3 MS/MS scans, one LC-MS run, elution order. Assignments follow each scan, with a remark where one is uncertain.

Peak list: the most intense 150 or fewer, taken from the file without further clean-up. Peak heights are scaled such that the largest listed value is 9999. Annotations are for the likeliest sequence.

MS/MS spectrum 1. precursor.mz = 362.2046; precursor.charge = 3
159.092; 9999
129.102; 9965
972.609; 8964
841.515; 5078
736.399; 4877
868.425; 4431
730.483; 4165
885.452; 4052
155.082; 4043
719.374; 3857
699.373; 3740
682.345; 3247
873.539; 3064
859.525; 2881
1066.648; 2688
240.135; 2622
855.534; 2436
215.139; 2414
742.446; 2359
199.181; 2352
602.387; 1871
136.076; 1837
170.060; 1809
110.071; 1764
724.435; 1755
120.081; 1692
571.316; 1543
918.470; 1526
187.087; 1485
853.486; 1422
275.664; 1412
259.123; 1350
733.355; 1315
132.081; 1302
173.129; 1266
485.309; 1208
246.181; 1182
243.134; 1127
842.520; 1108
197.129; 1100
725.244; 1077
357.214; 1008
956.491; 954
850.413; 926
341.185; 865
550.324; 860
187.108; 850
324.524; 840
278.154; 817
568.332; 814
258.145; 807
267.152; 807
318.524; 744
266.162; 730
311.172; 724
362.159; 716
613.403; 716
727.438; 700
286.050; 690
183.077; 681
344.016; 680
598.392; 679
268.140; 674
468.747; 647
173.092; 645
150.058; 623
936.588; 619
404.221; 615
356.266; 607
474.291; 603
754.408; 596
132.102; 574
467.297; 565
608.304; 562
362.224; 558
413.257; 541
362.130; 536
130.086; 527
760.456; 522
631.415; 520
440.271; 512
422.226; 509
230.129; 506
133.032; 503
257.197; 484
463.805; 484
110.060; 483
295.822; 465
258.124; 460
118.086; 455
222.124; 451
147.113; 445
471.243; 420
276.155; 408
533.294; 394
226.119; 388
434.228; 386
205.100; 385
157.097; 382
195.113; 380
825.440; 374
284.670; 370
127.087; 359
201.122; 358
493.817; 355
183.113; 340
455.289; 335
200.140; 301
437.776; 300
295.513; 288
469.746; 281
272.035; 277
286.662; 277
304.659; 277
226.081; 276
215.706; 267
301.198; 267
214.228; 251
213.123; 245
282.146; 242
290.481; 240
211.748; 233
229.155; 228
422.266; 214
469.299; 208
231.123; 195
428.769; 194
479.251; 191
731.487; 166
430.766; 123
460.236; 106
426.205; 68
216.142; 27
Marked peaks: none
Interpretation: no reliable match

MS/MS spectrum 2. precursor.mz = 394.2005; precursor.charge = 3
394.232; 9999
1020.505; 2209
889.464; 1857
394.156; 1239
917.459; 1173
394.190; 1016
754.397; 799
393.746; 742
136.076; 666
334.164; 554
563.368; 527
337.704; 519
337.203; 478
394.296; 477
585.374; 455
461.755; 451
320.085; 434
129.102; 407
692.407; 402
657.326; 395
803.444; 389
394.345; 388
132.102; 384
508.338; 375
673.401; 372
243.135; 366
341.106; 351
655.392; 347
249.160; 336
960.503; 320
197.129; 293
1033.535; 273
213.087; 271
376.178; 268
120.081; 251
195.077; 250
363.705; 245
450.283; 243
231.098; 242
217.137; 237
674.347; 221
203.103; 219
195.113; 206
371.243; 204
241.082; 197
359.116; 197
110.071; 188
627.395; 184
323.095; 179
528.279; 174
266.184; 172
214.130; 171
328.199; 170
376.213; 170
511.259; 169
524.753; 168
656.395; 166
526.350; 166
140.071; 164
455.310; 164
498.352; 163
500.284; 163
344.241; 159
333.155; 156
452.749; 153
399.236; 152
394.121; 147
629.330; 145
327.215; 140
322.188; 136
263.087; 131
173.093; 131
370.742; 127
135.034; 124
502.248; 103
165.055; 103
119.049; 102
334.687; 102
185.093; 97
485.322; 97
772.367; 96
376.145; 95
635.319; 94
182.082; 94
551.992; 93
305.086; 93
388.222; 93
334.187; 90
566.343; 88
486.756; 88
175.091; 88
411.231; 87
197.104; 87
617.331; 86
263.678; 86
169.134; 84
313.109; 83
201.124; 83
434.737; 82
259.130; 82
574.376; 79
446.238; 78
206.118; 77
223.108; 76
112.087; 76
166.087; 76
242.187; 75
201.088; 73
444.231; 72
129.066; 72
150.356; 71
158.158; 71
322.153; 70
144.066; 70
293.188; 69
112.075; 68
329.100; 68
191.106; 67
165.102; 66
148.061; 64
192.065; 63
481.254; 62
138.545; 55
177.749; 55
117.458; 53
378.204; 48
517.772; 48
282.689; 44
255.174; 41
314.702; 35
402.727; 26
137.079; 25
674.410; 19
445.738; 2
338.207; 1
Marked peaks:
y4	563.37
y5-18^2	337.70
y7^2	461.76
y5	692.41
y6-18	803.44
y8-18	1033.54
imm. F	120.08
y3	450.28
a2	231.10
b2-18	241.08
y7-18^2	452.75
y2	322.19
y6^2	411.23
imm. R-17	112.09
y1	166.09
y5-18^2 isotope	338.21
Interpretation: EETEELKRF (confidence 0.99)
Explained intensity: 10%
From protein: X-ray repair cross-complementing protein 6 (XRCC6, P12956)
Position in protein: 332-340

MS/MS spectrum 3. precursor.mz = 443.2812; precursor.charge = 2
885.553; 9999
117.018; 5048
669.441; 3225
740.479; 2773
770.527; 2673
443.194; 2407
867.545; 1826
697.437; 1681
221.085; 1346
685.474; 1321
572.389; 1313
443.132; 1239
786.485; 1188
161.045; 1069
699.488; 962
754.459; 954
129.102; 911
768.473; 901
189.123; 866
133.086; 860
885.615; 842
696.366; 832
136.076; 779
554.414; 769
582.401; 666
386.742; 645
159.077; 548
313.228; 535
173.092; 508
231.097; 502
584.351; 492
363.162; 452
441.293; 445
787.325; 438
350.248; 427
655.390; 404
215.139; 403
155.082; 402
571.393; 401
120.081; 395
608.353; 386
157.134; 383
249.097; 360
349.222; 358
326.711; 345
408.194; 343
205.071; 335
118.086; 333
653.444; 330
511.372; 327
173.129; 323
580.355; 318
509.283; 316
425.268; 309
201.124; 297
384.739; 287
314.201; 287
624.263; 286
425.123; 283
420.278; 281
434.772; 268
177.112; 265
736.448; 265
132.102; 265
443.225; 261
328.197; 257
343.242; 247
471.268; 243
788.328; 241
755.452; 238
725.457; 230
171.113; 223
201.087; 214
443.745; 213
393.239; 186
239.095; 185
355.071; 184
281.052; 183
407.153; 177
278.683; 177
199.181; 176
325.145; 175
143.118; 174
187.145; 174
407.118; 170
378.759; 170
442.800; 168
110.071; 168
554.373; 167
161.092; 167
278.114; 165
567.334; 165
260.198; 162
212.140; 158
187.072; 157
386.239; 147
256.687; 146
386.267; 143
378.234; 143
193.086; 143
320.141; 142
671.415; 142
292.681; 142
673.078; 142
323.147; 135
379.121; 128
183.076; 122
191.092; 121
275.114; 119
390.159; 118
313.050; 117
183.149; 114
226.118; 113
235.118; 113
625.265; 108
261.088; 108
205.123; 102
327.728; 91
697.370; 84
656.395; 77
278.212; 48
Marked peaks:
parent	885.55
a6	669.44
a7	740.48
y7	770.53
b6	697.44
y6	699.49
b7	768.47
y2	189.12
a2	159.08
b5	584.35
y6^2	350.25
y5	571.39
b6^2	349.22
y1	118.09
b7^2	384.74
b4	471.27
y2-18	171.11
b2	187.07
b5^2	292.68
Interpretation: DAKRLIAV (confidence 0.98)
Explained intensity: 38%
From protein: E3 ubiquitin-protein ligase RNF213 (RNF213, Q63HN8)
Position in protein: 1077-1084

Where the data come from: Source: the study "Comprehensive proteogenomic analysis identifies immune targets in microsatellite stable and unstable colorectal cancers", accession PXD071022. The origin of the sample is Homo sapiens. The sample: material: primary tumor tissue (colon); clinical group: colorectal signet ring cell carcinoma; extract: HLA class I peptides (W6/32 immunoprecipitation). The samples were not digested with a protease. Run on Orbitrap Ascend.